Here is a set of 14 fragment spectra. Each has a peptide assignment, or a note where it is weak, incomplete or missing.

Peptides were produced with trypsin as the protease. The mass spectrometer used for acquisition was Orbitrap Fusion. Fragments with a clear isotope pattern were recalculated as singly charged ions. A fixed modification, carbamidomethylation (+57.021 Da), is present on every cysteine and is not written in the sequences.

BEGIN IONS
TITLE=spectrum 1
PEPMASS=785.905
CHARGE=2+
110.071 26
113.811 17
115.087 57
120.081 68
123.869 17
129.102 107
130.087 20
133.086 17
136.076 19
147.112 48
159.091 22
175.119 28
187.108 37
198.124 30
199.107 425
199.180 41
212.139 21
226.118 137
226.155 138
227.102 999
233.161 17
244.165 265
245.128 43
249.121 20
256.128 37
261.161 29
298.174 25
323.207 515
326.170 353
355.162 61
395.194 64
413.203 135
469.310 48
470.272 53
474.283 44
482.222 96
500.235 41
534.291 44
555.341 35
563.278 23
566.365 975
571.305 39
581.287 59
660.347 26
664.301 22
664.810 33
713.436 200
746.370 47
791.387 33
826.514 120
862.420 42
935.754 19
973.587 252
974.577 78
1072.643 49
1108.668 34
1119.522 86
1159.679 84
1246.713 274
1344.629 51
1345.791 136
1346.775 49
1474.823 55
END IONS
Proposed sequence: ILPQEQAMADWLR, 90%
Calculated mass: 1569.7973 Da
Bonds covered: 7 of 12
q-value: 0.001
Observed mass: 1569.795 Da
Marked peaks: 1119.522 -> y9+ | 1344.629 -> y11+ | 474.283 -> y3+ | 862.420 -> y7+ | 199.180 -> a2+ | 571.305 -> y4-H2O+ | 791.387 -> y6+ | 175.119 -> y1+ | 660.347 -> y5+ | 159.091 -> W immonium

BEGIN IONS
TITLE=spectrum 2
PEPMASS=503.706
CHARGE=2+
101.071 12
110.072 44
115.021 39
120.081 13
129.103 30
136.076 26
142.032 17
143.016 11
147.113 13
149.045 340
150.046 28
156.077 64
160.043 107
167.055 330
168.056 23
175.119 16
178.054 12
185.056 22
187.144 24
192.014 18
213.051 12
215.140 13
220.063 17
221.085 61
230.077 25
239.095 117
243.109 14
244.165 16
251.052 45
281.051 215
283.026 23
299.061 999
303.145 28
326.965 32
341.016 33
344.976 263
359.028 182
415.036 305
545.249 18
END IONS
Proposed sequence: DNTMNQFH, 90%
Calculated mass: 1005.3974 Da
Bonds covered: 4 of 7
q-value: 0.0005
Observed mass: 1005.397 Da
Marked peaks: 156.077 -> y1+ | 110.072 -> H immonium | 303.145 -> y2+ | 230.077 -> b2+ | 545.249 -> y4+ | 120.081 -> F immonium | 213.051 -> b2-NH3+ | 101.071 -> Q immonium

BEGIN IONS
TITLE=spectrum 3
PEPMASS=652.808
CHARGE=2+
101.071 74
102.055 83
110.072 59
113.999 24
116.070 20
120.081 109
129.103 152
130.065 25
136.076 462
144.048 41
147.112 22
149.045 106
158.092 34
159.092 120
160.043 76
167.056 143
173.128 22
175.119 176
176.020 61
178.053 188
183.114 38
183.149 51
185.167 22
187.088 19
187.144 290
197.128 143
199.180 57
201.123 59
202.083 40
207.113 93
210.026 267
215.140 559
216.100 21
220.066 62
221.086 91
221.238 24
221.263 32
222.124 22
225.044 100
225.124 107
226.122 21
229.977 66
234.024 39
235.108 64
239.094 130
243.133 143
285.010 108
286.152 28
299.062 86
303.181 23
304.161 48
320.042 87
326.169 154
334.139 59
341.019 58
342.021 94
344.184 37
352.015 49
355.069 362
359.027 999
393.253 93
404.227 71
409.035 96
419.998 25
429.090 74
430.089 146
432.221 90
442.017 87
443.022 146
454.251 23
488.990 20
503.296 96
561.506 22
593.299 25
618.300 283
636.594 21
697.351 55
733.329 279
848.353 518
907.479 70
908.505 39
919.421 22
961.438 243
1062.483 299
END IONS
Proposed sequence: ELTLDDWQER, 99%
Calculated mass: 1303.6044 Da
Bonds covered: 8 of 9
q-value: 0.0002
Observed mass: 1303.601 Da
Marked peaks: 215.140 -> a2+ | 848.353 -> y6+ | 1062.483 -> y8+ | 618.300 -> y4+ | 733.329 -> y5+ | 961.438 -> y7+ | 175.119 -> y1+ | 326.169 -> b3-H2O+ | 243.133 -> b2+ | 159.092 -> W immonium | 225.124 -> b2-H2O+ | 432.221 -> y3+ | 102.055 -> a1+ | 101.071 -> Q immonium | 304.161 -> y2+ | 344.184 -> b3+ | 158.092 -> y1-NH3+ | 286.152 -> y2-H2O+

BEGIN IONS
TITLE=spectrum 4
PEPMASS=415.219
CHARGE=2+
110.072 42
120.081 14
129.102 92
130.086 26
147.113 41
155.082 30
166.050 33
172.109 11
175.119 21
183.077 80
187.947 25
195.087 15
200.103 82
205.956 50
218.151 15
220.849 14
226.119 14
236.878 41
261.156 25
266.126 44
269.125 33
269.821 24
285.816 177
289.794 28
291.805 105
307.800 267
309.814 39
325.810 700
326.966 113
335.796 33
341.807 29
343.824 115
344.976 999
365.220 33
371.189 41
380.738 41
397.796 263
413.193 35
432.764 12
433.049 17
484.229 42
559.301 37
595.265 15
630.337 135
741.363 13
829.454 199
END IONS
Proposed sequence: AQAGHFAK, 90%
Calculated mass: 828.4242 Da
Bonds covered: 5 of 7
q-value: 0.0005
Observed mass: 828.423 Da
Marked peaks: 630.337 -> y6+ | 129.102 -> y1-H2O+ | 200.103 -> b2+ | 183.077 -> b2-NH3+ | 110.072 -> H immonium | 371.189 -> y7-NH3++ | 147.113 -> y1+ | 559.301 -> y5+ | 365.220 -> y3+ | 130.086 -> y1-NH3+ | 218.151 -> y2+ | 595.265 -> b6-NH3+ | 120.081 -> F immonium | 741.363 -> y7-NH3+ | 172.109 -> a2+

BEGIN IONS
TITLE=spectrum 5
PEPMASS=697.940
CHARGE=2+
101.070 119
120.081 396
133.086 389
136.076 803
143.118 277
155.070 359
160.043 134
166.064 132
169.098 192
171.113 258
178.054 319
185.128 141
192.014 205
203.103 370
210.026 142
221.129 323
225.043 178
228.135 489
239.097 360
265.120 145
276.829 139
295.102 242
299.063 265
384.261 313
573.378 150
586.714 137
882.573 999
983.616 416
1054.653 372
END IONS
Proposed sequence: GLGLATPVLILTAR, 90%
Calculated mass: 1393.8657 Da
Bonds covered: 6 of 13
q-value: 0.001
Observed mass: 1393.865 Da
Marked peaks: 882.573 -> y8+ | 228.135 -> b3+ | 983.616 -> y9+ | 1054.653 -> y10+ | 384.261 -> y7-H2O++ | 143.118 -> a2+ | 171.113 -> b2+ | 573.378 -> y5+

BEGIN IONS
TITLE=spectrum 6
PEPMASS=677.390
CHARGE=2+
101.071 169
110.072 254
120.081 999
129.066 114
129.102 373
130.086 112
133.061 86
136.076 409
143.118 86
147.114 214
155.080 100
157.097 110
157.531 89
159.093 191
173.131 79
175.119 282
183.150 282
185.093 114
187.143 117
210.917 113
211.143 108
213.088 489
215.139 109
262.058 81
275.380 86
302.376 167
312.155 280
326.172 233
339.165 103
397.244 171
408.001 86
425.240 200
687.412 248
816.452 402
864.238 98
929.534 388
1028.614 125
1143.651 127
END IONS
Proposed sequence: LPDVIEAQLISR, 99%
Calculated mass: 1352.7664 Da
Bonds covered: 6 of 11
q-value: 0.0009
Observed mass: 1352.765 Da
Marked peaks: 816.452 -> y7+ | 929.534 -> y8+ | 183.150 -> a2+ | 175.119 -> y1+ | 312.155 -> internal PDV | 687.412 -> y6+ | 326.172 -> b3+ | 425.240 -> b4+ | 397.244 -> a4+ | 101.071 -> Q immonium | 1143.651 -> y10+ | 1028.614 -> y9+ | 211.143 -> b2+

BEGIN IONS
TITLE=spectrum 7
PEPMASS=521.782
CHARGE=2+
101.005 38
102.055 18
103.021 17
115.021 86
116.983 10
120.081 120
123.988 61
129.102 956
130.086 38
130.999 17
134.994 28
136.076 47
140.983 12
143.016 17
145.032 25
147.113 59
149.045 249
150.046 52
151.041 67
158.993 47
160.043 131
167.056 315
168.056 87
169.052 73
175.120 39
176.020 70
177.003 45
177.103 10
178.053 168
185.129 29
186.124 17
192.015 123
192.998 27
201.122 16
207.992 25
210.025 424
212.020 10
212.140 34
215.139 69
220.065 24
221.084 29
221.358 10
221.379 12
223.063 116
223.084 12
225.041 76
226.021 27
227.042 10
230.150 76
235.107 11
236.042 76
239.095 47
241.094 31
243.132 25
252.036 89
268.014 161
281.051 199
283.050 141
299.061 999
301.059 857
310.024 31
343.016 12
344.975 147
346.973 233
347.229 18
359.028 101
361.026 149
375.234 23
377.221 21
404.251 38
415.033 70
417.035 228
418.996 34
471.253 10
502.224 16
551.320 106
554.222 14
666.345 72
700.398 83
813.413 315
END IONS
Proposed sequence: TKFDFGSLK, 90%
Calculated mass: 1041.5495 Da
Bonds covered: 7 of 8
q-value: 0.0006
Observed mass: 1041.549 Da
Marked peaks: 129.102 -> y1-H2O+ | 813.413 -> y7+ | 120.081 -> F immonium | 551.320 -> y5+ | 230.150 -> b2+ | 666.345 -> y6+ | 147.113 -> y1+ | 130.086 -> y1-NH3+ | 404.251 -> y4+ | 212.140 -> b2-H2O+ | 377.221 -> b3+ | 347.229 -> y3+ | 471.253 -> y8++

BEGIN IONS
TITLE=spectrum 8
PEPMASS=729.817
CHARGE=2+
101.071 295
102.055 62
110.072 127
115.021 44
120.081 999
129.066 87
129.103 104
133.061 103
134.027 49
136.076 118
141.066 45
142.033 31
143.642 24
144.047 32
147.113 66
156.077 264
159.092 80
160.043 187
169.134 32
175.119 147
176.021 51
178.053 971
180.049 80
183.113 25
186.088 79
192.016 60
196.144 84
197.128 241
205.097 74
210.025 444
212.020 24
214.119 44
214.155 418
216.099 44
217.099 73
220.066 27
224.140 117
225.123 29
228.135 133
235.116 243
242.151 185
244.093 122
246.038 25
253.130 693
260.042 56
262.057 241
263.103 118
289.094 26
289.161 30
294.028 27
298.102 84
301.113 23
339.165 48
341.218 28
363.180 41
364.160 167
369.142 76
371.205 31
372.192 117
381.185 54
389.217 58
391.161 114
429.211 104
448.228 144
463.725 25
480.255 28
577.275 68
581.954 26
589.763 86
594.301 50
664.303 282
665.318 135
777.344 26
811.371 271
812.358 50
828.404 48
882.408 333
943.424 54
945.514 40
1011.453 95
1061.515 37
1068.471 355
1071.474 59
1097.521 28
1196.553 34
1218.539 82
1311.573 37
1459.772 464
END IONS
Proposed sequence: FDQGEAFSESWR, 99%
Calculated mass: 1457.6212 Da
Bonds covered: 10 of 11
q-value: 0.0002
Observed mass: 1457.619 Da
Marked peaks: 120.081 -> F immonium | 1068.471 -> y9+ | 882.408 -> y7+ | 101.071 -> Q immonium | 664.303 -> y5+ | 811.371 -> y6+ | 175.119 -> y1+ | 448.228 -> y3+ | 263.103 -> b2+ | 391.161 -> b3+ | 1011.453 -> y8+ | 589.763 -> y10-H2O++ | 159.092 -> W immonium | 577.275 -> y4+ | 102.055 -> E immonium | 1311.573 -> y11+ | 1196.553 -> y10+ | 301.113 -> internal DQG

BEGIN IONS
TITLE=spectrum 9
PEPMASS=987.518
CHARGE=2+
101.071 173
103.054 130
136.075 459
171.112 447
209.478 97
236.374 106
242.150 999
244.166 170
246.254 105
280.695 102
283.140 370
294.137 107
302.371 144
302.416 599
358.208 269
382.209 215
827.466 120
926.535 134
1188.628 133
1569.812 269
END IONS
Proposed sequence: VAAYPGQVFDAEIAAINPK, 90%
Calculated mass: 1973.0258 Da
Bonds covered: 7 of 18
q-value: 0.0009
Observed mass: 1973.021 Da
Marked peaks: 242.150 -> b3+ | 136.075 -> Y immonium | 171.112 -> b2+ | 283.140 -> internal PGQ | 358.208 -> y3+ | 1569.812 -> y15+ | 382.209 -> internal PGQV | 101.071 -> Q immonium | 244.166 -> y2+ | 926.535 -> y9+ | 1188.628 -> y11+

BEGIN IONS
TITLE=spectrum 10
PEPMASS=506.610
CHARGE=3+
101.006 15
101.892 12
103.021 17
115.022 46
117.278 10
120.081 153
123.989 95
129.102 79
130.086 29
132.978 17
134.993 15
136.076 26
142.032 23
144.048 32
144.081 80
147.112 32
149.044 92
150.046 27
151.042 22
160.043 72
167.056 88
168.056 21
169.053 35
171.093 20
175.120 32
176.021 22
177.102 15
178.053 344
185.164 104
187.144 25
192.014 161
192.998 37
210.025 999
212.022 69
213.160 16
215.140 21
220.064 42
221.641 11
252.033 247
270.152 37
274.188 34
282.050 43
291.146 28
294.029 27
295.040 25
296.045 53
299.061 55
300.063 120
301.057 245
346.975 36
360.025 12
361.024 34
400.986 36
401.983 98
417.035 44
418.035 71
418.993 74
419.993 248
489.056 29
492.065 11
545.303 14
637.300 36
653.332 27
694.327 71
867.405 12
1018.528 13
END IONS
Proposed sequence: VITSVETDKAAEVR, 90%
Calculated mass: 1516.8097 Da
Bonds covered: 5 of 13
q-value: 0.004
Observed mass: 1516.808 Da
Marked peaks: 185.164 -> a2+ | 274.188 -> y2+ | 175.120 -> y1+ | 653.332 -> y12++ | 213.160 -> b2+ | 545.303 -> y5+ | 1018.528 -> y9+

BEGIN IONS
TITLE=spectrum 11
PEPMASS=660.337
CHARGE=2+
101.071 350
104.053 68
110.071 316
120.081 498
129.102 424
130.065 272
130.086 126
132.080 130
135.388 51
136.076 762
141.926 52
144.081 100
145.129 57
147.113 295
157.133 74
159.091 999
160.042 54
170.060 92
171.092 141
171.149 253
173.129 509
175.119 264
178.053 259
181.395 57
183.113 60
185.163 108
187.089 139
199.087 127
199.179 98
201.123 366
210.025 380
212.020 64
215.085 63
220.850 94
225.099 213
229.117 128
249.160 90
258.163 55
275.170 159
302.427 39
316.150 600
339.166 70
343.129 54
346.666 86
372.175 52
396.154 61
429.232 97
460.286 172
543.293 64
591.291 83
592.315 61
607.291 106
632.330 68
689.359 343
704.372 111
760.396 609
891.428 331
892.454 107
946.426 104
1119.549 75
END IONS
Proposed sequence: SLDLMAGGDLTAR, 99%
Calculated mass: 1318.6551 Da
Bonds covered: 8 of 12
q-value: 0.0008
Observed mass: 1318.659 Da
Marked peaks: 760.396 -> y8+ | 316.150 -> b3+ | 173.129 -> a2+ | 201.123 -> b2+ | 689.359 -> y7+ | 891.428 -> y9+ | 175.119 -> y1+ | 460.286 -> y4+ | 429.232 -> b4+ | 1119.549 -> y11+ | 104.053 -> M immonium | 632.330 -> y6+ | 183.113 -> b2-H2O+

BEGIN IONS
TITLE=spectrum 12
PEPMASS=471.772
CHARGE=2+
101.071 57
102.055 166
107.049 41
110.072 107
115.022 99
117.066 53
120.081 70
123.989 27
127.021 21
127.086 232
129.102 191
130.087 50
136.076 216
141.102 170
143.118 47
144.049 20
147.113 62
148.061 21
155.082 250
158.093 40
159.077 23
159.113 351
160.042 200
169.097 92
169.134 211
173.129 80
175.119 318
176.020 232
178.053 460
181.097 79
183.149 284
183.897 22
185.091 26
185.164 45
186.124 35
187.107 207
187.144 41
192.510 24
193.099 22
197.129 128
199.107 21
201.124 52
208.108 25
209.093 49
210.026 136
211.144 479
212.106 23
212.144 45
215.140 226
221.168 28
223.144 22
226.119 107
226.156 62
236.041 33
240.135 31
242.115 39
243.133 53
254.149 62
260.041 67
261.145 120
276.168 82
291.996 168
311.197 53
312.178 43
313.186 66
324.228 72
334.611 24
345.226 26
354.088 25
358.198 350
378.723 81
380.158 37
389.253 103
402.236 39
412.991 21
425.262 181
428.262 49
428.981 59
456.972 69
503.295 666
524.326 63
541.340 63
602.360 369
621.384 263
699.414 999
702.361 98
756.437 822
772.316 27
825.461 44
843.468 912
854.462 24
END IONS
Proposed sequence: VSGPVNLTR, 99%
Calculated mass: 941.5294 Da
Bonds covered: 8 of 8
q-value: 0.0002
Observed mass: 941.529 Da
Marked peaks: 699.414 -> y6+ | 843.468 -> y8+ | 756.437 -> y7+ | 503.295 -> y4+ | 602.360 -> y5+ | 159.113 -> a2+ | 175.119 -> y1+ | 155.082 -> internal GP | 127.086 -> internal GP-CO | 215.140 -> internal LT | 169.134 -> internal PV-CO | 187.107 -> b2+ | 197.129 -> internal PV | 226.119 -> b3-H2O+ | 389.253 -> y3+ | 169.097 -> b2-H2O+ | 276.168 -> y2+ | 378.723 -> y7++ | 254.149 -> internal GPV | 825.461 -> y8-H2O+ | 187.144 -> internal LT-CO | 158.093 -> y1-NH3+ | 242.115 -> internal SGP

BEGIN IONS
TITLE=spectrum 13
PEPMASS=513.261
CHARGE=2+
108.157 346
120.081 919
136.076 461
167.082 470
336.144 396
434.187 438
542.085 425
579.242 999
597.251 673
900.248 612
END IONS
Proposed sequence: YSASTSTLPV, 60%
Observed mass: 1024.507 Da
Marked peaks: 579.242 -> b6-H2O+ | 597.251 -> b6+ | 136.076 -> Y immonium

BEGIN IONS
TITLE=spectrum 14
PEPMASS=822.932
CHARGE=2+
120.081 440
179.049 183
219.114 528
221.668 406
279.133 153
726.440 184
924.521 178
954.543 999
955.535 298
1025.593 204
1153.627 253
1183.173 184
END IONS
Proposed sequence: FALCGAAPMPVELIR, 90%
Calculated mass: 1643.8528 Da
Bonds covered: 5 of 14
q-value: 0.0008
Observed mass: 1643.849 Da
Marked peaks: 954.543 -> y8+ | 219.114 -> b2+ | 120.081 -> F immonium | 1153.627 -> y11+ | 1025.593 -> y9+ | 726.440 -> y6+